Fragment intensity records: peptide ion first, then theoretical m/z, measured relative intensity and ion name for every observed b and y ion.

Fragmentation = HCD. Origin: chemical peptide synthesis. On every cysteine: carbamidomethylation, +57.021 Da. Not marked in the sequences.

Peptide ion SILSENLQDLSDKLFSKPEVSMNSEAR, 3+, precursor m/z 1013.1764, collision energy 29
175.1190 | 0.10 "y1"; 201.1234 | 0.83 "b2"; 246.1561 | 0.17 "y2"; 314.2074 | 0.25 "b3"; 401.2395 | 0.11 "b4"
462.2307 | 0.03 "y4"; 530.2820 | 0.03 "b5"; 560.2586 | 0.21 "y10 2+"; 576.2736 | 0.05 "y5"; 624.3061 | 0.07 "y11 2+"
644.3250 | 0.05 "b6"; 667.8221 | 0.08 "y12 2+"; 707.3141 | 0.06 "y6"; 722.3699 | 0.02 "b13 2+"; 741.3563 | 0.07 "y13 2+"
757.4091 | 0.09 "b7"; 794.3461 | 0.19 "y7"; 797.8983 | 0.05 "y14 2+"; 852.4462 | 0.03 "b15 2+"; 861.9458 | 0.12 "y15 2+"
885.4677 | 0.03 "b8"; 893.4146 | 0.11 "y8"; 919.4593 | 0.05 "y16 2+"; 960.0096 | 0.03 "b17 2+"; 962.9753 | 0.11 "y17 2+"
1000.4946 | 0.03 "b9"; 1008.5360 | 0.29 "b18 2+"; 1019.5173 | 0.13 "y18 2+"; 1022.4572 | 0.05 "y9"; 1077.0308 | 0.14 "y19 2+"
1119.5099 | 1.00 "y10"; 1141.0601 | 0.23 "y20 2+"; 1197.6022 | 0.11 "y21 2+"; 1247.6049 | 0.08 "y11"; 1254.6235 | 0.14 "y22 2+"
1319.1449 | 0.08 "y23 2+"; 1334.6368 | 0.11 "y12"; 1362.6609 | 0.16 "y24 2+"; 1419.2029 | 0.05 "y25 2+"; 1481.7053 | 0.10 "y13"
1594.7894 | 0.05 "y14"; 1703.8850 | 0.03 "b15"

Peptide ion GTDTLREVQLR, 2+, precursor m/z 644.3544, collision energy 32
159.0764 | 0.07 "b2"; 175.1190 | 0.37 "y1"; 274.1034 | 0.03 "b3"; 288.2030 | 0.05 "y2"; 375.1510 | 0.08 "b4"
387.1931 | 0.01 "b7 2+"; 400.7405 | 0.02 "y6 2+"; 416.2616 | 0.08 "y3"; 457.2825 | 0.04 "y7 2+"; 488.2351 | 0.01 "b5"
500.7565 | 0.01 "b9 2+"; 507.8064 | 1.00 "y8 2+"; 515.3300 | 0.15 "y4"; 565.3198 | 0.07 "y9 2+"; 615.8437 | 0.01 "y10 2+"
773.3788 | 0.09 "b7"; 872.4472 | 0.09 "b8"; 1000.5058 | 0.19 "b9"; 1113.5898 | 0.14 "b10"

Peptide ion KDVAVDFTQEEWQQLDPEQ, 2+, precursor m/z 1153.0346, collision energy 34
147.0764 | 0.36 "y1"; 244.1292 | 0.10 "b2"; 276.1190 | 0.11 "y2"; 343.1976 | 0.10 "b3"; 373.1718 | 1.00 "y3"
414.2347 | 0.06 "b4"; 488.1987 | 0.22 "y4"; 513.3031 | 0.20 "b5"; 601.2828 | 0.02 "y5"; 628.3301 | 0.14 "b6"
729.3414 | 0.03 "y6"; 775.3985 | 0.09 "b7"; 876.4462 | 0.07 "b8"; 1004.5048 | 0.06 "b9"; 1133.5474 | 0.09 "b10"
1262.5900 | 0.11 "b11"; 1448.6692 | 0.02 "b12"

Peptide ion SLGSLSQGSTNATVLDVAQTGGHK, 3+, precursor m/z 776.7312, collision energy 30
147.1128 | 0.09 "y1"; 201.1234 | 0.56 "b2"; 258.1448 | 0.30 "b3"; 284.1717 | 0.05 "y2"; 341.1932 | 0.05 "y3"
345.1768 | 0.29 "b4"; 398.2146 | 0.19 "y4"; 399.2169 | 0.12 "y8 2+"; 456.7303 | 0.07 "y9 2+"; 458.2609 | 0.06 "b5"
499.2623 | 0.27 "y5"; 513.2723 | 0.07 "y10 2+"; 627.3209 | 0.30 "y6"; 698.3580 | 0.81 "y7"; 756.3943 | 0.07 "y15 2+"
797.4265 | 0.37 "y8"; 799.9103 | 0.08 "y16 2+"; 828.4210 | 0.63 "y17 2+"; 892.4503 | 0.25 "y18 2+"; 912.4534 | 0.98 "y9"
918.4527 | 0.06 "b10"; 935.9663 | 0.71 "y19 2+"; 992.5084 | 0.14 "y20 2+"; 1025.5375 | 1.00 "y10"; 1036.0244 | 0.07 "y21 2+"
1064.5350 | 0.32 "y22 2+"; 1103.5327 | 0.07 "b12"; 1124.6058 | 0.33 "y11"; 1225.6536 | 0.41 "y12"; 1296.6907 | 0.06 "y13"
1410.7335 | 0.14 "y14"